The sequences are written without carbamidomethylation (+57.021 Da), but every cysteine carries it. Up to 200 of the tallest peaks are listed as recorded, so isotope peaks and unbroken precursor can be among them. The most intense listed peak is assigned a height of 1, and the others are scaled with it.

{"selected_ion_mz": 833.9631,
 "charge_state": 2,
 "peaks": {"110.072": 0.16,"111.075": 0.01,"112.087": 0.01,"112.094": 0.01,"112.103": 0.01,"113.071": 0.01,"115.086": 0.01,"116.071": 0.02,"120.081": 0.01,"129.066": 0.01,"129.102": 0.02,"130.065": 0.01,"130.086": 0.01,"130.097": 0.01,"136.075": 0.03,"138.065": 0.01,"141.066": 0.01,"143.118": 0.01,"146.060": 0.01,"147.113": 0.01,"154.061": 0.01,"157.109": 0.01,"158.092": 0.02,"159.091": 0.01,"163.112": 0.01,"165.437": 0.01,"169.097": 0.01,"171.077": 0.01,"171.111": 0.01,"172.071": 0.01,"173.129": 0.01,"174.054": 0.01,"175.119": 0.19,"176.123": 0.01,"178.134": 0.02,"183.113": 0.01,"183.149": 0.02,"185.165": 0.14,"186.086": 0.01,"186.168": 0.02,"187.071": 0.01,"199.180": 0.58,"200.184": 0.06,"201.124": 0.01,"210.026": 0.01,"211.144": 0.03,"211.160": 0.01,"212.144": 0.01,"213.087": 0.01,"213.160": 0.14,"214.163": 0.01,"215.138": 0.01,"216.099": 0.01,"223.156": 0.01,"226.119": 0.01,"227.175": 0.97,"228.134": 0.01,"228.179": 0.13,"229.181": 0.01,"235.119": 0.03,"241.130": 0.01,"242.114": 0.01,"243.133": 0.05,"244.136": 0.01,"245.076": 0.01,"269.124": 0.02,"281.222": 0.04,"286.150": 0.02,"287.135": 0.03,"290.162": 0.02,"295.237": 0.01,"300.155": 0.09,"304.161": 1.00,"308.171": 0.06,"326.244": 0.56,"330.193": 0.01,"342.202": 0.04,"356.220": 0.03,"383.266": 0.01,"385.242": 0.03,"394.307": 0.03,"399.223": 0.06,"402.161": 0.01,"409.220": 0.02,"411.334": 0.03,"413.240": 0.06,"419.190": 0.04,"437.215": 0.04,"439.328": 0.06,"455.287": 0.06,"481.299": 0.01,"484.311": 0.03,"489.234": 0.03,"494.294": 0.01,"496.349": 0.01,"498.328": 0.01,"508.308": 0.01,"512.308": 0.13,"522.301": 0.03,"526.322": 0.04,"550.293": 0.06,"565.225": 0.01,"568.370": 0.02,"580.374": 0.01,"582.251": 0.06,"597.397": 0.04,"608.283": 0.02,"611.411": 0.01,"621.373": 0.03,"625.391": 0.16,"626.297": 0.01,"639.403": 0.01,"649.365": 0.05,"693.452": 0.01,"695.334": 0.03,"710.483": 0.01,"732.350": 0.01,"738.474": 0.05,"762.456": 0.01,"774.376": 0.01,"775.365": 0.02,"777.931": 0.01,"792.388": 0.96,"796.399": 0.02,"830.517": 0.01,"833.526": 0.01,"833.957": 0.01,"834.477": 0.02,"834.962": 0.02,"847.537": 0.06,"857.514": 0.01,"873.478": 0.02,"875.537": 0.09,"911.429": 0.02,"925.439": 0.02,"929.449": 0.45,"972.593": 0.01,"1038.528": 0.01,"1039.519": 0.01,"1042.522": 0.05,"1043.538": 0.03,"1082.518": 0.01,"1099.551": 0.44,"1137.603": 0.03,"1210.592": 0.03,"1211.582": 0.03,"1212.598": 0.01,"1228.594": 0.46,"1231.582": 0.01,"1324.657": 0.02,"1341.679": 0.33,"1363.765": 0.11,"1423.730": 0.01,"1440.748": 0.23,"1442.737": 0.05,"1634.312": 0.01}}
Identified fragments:
175.119 y1
304.161 y2
419.190 y3
582.251 y4
695.334 y5
792.388 y6
929.449 y7
1042.522 y8
1099.551 y9
1228.594 y10
1341.679 y11
1440.748 y12
227.175 b2
326.244 b3
439.328 b4
568.370 b5
625.391 b6
738.474 b7
875.537 b8
972.593 b9
1363.765 b12
157.109 y1-H2O
158.092 y1-NH3
286.150 y2-H2O
287.135 y2-NH3
402.161 y3-NH3
565.225 y4-NH3
774.376 y6-H2O
775.365 y6-NH3
911.429 y7-H2O
1082.518 y9-NH3
1210.592 y10-H2O
1324.657 y11-NH3
1423.730 y12-NH3
199.180 a2
411.334 a4
597.397 a6
710.483 a7
847.537 a8
833.957 precursor++
143.118 internal GL-CO
171.111 internal GL
183.149 internal PL-CO
185.165 internal IV-CO
187.071 internal EG
211.144 internal PL
213.160 internal IV
215.138 internal IE-CO
235.119 internal HP
243.133 internal IE
245.076 internal DE
300.155 internal IEG
308.171 internal GLH
342.202 internal VIE
399.223 internal VIEG
413.240 internal IEGL
437.215 internal EGLH
455.287 internal IVIE
489.234 internal PLYD
110.072 immonium H
112.087 immonium R-NH3
136.075 immonium Y
111.075 immonium H 13C
176.123 y1 13C
186.168 internal IV-CO 13C
200.184 a2 13C
214.163 internal IV 13C
228.179 b2 13C
229.181 b2 13C2
244.136 internal IE 13C
Peptide candidates:
1. IIVIEGLHPLYDER - 99%
Modified residues: none
Elemental formula: C77H123N19O22
Theoretical neutral mass: 1665.9090 Da
Precursor mass error: +1.6 ppm
Intensity explained: 87%
Cleavages seen: 12 of 13
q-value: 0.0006
Observed mass: 1665.912 Da

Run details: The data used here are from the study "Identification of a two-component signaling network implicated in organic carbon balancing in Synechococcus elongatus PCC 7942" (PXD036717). Sample: Synechococcus elongatus PCC 7942 = FACHB-805. Cleavage enzyme: trypsin. Mass spectrometer used: Q Exactive. Charge deconvolution was applied to those fragments whose charge was readable.